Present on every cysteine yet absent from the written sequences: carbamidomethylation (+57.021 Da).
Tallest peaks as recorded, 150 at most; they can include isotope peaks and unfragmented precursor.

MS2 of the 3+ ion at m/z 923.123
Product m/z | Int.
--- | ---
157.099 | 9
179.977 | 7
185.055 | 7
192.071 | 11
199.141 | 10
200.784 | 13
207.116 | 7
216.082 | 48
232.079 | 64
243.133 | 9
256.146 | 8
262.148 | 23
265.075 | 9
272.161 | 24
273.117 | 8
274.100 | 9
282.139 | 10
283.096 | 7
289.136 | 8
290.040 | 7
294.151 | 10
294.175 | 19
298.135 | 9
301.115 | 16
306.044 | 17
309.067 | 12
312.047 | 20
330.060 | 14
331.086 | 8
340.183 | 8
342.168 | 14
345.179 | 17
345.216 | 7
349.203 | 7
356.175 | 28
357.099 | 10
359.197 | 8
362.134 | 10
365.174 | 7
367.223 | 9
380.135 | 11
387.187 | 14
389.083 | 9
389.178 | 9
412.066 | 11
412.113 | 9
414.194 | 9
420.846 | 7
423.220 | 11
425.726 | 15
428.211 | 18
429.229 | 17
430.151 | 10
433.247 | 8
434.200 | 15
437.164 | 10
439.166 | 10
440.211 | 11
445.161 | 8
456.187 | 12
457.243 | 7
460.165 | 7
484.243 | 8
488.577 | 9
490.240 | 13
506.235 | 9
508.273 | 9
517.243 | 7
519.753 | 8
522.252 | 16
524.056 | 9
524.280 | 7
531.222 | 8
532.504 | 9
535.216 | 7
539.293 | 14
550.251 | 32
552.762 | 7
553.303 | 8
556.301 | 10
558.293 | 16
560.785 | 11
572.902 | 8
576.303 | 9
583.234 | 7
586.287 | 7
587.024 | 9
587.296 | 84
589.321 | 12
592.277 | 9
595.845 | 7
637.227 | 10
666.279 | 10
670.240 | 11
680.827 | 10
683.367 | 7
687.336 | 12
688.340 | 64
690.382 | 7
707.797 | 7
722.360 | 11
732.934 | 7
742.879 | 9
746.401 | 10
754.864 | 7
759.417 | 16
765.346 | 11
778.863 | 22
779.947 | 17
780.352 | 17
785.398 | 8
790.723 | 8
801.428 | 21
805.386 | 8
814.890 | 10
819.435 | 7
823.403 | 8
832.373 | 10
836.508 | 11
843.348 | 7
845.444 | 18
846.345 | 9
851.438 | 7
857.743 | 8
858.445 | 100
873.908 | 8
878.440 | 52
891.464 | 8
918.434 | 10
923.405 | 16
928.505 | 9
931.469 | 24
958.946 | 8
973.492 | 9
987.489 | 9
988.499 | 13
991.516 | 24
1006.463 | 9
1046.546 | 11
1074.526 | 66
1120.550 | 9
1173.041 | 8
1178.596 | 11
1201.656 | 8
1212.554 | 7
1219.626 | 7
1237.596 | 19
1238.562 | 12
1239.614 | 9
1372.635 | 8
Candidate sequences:
1. VVETFIDRDLGDAVYSEGLTPMSPR	firm, 99%
Modified residues: none; Monoisotopic mass: 2766.3534 Da; Share of listed intensity explained: 26%; Bonds covered: 13 of 24; From protein: Major capsid protein (gp32, A9J7B7); Taxon: Pseudomonas phage; Neutral mass: 2766.347 Da
Peak annotations:
  199.14 b2+
  272.16 internal GLT
  274.10 internal SEG
  294.15 y5++
  359.20 y3+
  387.19 internal SEGL
  429.23 b4+
  437.16 internal YSEG
  490.24 y4+
  558.29 b5-H2O+
  576.30 b5+
  587.30 y5+
  680.83 b12++
  688.34 y6+
  801.43 y7+
  858.45 y8+
  973.49 y18-H2O++
  987.49 y9+
  1074.53 y10+
  1237.60 y11+
  1239.61 b23-H2O++

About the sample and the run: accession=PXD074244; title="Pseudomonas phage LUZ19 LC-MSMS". Material from Pseudomonas phage LUZ19 was analysed. The protein sample was treated with trypsin for digestion. Run on impact II.